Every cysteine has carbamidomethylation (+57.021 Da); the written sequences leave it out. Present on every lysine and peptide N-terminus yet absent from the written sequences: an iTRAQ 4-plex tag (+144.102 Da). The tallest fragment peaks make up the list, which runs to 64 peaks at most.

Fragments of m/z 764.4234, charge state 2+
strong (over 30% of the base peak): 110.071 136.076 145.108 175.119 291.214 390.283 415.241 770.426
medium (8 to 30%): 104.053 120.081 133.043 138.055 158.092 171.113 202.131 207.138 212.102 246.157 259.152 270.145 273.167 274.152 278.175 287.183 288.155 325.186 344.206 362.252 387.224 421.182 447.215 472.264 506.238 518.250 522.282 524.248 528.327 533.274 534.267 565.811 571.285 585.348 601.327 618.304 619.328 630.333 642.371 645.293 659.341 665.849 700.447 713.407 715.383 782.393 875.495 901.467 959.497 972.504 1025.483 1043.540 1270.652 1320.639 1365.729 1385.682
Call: QAQFYENIVK (prob. 99%)
Modifications: only the fixed ones
Molecular formula: C65[13C]6H110N16[15N]2O19
Mass error: -0.9 ppm
Matched intensity: 34%
Bond coverage: 8 of 9
From protein: Dedicator of cytokinesis protein 1 (Dock1, Q8BUR4)
Position in protein: 1321-1330
Protein's organism: Mus musculus
Neutral mass: 1526.832 Da
Stretches of unproven order: E6-N7
Interpreted peaks: 120.08 Imm-F, 136.08 Imm-Y, 145.11 cleaved tag, 273.17 b1, 291.21 y1, 344.21 b2, 390.28 y2, 472.26 b3, 601.33 b4-H2O, 619.33 b4, 782.39 b5, 1025.48 b7

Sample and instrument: The origin of the sample is Mus musculus. The sample: material: sperm; itraq mix: Cmtm4 knockout and wild type. The digest was prepared with trypsin. MS used: Q Exactive.